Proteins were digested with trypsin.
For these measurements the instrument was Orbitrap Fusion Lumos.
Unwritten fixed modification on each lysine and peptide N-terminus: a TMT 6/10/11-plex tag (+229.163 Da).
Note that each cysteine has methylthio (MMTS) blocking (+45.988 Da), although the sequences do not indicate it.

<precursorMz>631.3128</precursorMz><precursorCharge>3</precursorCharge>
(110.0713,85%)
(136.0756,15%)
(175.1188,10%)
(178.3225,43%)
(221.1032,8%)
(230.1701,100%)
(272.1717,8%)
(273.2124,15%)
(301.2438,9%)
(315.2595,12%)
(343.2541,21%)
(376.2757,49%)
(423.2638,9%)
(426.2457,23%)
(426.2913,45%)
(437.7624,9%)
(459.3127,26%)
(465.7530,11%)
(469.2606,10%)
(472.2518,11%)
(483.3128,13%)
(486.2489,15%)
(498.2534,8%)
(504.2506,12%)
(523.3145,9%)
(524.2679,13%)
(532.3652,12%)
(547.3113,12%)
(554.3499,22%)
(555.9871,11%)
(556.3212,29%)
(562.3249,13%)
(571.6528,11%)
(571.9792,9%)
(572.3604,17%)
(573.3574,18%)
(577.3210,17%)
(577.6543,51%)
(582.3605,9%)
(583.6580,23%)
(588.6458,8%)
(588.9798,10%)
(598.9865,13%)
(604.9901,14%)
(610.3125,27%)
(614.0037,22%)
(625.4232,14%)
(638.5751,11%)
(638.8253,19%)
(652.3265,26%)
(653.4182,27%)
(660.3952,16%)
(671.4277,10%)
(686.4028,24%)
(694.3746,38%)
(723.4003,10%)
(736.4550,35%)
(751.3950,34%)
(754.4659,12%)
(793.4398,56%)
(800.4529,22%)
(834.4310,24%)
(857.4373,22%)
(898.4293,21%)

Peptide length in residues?
Residue count: 12.

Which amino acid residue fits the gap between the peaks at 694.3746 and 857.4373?
The gap is 163.0627, which matches tyrosine (Y), residue mass 163.0633.

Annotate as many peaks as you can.
mz,ion
376.2757,y1+
523.3145,y2+
694.3746,y4+
857.4373,y5+
343.2541,b1+
524.2679,b2+
652.3265,b4+
751.3950,b5+
898.4293,b6+
459.3127,y2-CH4SO+
573.3574,y3-CH4SO+
793.4398,y5-CH4SO+
426.2913,b2-H3PO4+
483.3128,b3-H3PO4+
554.3499,b4-H3PO4+
653.4182,b5-H3PO4+
800.4529,b6-H3PO4+
834.4310,b6-CH4SO+
469.2606,b7-H3PO4++
315.2595,a1+
723.4003,a5+
110.0713,immonium H
136.0756,immonium Y
230.1701,tag ion

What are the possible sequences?
1) LT[+79.9663]GAVM[+15.9949]HYGNM[+15.9949]K [almost certain, 99%]

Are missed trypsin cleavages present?
Zero.

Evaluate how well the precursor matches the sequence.
+1.4 ppm, based on a calculated m/z of 631.3119.

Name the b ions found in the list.
b1, b2, b4, b5 and b6.